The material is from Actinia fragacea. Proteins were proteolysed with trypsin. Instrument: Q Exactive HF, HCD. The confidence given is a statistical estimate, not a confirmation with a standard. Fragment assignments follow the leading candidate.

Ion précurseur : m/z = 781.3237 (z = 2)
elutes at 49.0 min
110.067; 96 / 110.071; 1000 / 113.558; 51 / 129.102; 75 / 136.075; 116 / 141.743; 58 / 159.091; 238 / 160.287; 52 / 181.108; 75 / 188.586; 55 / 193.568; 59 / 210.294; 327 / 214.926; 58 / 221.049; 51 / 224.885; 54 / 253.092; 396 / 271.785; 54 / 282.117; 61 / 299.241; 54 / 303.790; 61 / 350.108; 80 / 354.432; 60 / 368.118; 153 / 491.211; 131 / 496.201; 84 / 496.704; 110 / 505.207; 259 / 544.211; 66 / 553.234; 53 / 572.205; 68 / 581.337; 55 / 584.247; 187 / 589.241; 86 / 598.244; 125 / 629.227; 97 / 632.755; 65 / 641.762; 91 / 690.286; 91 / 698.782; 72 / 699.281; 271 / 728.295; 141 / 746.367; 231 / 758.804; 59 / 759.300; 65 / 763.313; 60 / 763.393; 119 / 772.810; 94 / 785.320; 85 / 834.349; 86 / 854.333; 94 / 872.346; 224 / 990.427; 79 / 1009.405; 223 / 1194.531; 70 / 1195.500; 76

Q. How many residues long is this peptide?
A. 14 amino acid residues.

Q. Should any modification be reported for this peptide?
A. No.

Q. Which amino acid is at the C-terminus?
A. F, that is, phenylalanine.

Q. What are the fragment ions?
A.
- y4, 553.23
- y5, 690.29
- y7, 834.35
- y9, 990.43
- y11, 1194.53
- b2, 253.09
- b3, 368.12
- b5, 572.21
- b6, 629.23
- b7, 728.30
- b8, 785.32
- b9, 872.35
- b10, 1009.41
- b10^2+, 505.21
- b11^2+, 598.24
- b12^2+, 641.76
- b13^2+, 698.78
- b3-H2O, 350.11
- b9-H2O, 854.33
- b10-H2O^2+, 496.20
- b11-H2O^2+, 589.24
- b12-H2O^2+, 632.76
- a5, 544.21
- precursor-NH3^2+, 772.81
- int GSH, 282.12
- imm H, 110.07
- imm W, 159.09

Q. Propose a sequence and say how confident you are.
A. HDDGFGVGSHWSNF 99%